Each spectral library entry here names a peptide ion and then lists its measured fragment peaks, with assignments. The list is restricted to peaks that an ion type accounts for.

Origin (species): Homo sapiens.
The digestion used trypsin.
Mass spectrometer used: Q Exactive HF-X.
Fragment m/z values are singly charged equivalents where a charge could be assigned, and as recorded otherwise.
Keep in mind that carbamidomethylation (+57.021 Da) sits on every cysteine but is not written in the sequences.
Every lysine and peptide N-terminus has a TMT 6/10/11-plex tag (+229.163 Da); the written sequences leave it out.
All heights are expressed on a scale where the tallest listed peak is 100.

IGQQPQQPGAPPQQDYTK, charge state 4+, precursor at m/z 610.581
101.071	22	imm Q
136.076	37	imm Y
226.119	59	int. PGA
230.170	73	intact tag
315.259	5	a1
323.171	25	int. PPQ
343.254	16	b1
354.177	35	int. QQP
376.276	54	y1
400.276	16	b2
433.235	5	y5-H2O 2+
451.229	7	int. PQQP
469.204	3	int. PQQD
477.323	42	y2
500.340	9	a3
528.334	51	b3
554.794	8	y7 2+
566.257	16	int. PPQQD
579.289	4	int. PQQPGA
628.399	22	a4
640.388	35	y3
656.393	100	b4
755.414	28	y4
864.481	4	b6-NH3
866.445	7	y5-NH3
881.506	14	b6
883.472	18	y5
981.565	5	a7
994.507	5	y6-NH3
1009.564	11	b7
1108.585	12	y7
1188.617	3	y8-NH3
1205.637	61	y8
Confidence: very high

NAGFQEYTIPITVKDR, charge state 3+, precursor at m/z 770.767
101.071	4	imm Q
102.055	4	imm E
112.087	2	imm R-NH3
120.081	12	imm F
136.076	30	imm Y
158.092	3	y1-NH3
175.119	24	y1
183.149	4	int. IP-CO
211.144	2	int. IP
230.170	25	intact tag
247.108	4	int. YT-H2O
258.109	5	int. QE
265.118	5	int. YT
276.134	2	int. FQ
312.192	2	int. TIP
316.217	2	a1
344.213	11	b1
387.255	3	a2
415.250	7	b2
472.272	19	b3
591.346	6	a4
619.340	29	b4
647.403	2	y3
719.402	2	a5
746.473	2	y4
747.399	25	b5
768.518	2	int. PITVK
830.496	2	y5-NH3
847.519	7	y5
848.449	4	a6
859.414	2	b6-NH3
876.442	40	b6
883.547	11	int. PITVKD
960.604	4	y6
1011.507	2	a7
1039.505	9	b7
1040.632	14	y7-NH3
1057.657	100	y7
1112.556	2	a8
1122.541	14	b8-H2O
1140.552	17	b8
1170.741	9	y8
1235.619	2	b9-H2O
1253.635	3	b9
1271.787	7	y9
1434.849	5	y10
1896.032	2	y14
2310.275	33	prec
Confidence: very high